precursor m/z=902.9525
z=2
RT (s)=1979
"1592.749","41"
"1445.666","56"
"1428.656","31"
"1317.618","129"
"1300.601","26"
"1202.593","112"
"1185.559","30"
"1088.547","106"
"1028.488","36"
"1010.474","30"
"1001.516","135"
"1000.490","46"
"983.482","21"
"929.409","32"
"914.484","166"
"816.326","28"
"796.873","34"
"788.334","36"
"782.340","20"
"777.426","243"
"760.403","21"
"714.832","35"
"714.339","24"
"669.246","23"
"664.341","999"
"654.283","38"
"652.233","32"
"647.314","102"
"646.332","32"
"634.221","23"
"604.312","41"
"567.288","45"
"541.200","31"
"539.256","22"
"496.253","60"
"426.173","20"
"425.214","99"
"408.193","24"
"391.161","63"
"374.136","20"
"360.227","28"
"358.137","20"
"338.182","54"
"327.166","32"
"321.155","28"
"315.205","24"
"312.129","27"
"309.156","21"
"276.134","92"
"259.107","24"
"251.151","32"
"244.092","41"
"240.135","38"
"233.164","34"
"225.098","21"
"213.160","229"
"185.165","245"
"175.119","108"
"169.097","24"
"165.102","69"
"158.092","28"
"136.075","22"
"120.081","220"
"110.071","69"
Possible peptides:
  VLFQDNSSHLPAASYR: firm, 99%
Formula: C80H121N23O25; Mass error: +0.0 ppm; Explained intensity: 88%; Backbone bonds with an ion: 14 of 15; Precursor neutral mass: 1803.890 Da; Residues the ladder does not order: V1-L2
Ion assignments:
  664.341 y(6)
  185.165 a(2)
  777.426 y(7)
  213.160 b(2)
  120.081 immonium F
  914.484 y(8)
  1001.516 y(9)
  1317.618 y(12)
  1202.593 y(11)
  175.119 y(1)
  1088.547 y(10)
  647.314 y(6)-NH3
  425.214 y(3)
  276.134 internal-FQ
  110.071 immonium H
  391.161 internal-FQD
  496.253 y(4)
  1445.666 y(13)
  338.182 y(2)
  1000.490 a(9)
  567.288 y(5)
  1592.749 y(14)
  244.092 internal-QD
  240.135 internal-PAA
  1028.488 b(9)
  714.832 y(13)-NH3++
  796.873 y(14)++
  646.332 y(6)-H2O
  251.151 internal-HL
  327.166 internal-PAAS
  1428.656 y(13)-NH3
  1010.474 b(9)-H2O
  1185.559 y(11)-NH3
  360.227 b(3)
  321.155 y(2)-NH3
  158.092 y(1)-NH3
  312.129 internal-SSH
  1300.601 y(12)-NH3
  169.097 internal-PA
  714.339 y(13)-H2O++
  136.075 immonium Y
  760.403 y(7)-NH3
  225.098 internal-SH
  426.173 internal-NSSH
  358.137 internal-QDN

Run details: Conditions of this sample: run type: standard. Frag. method: HCD. The sample consists of synthetic peptides.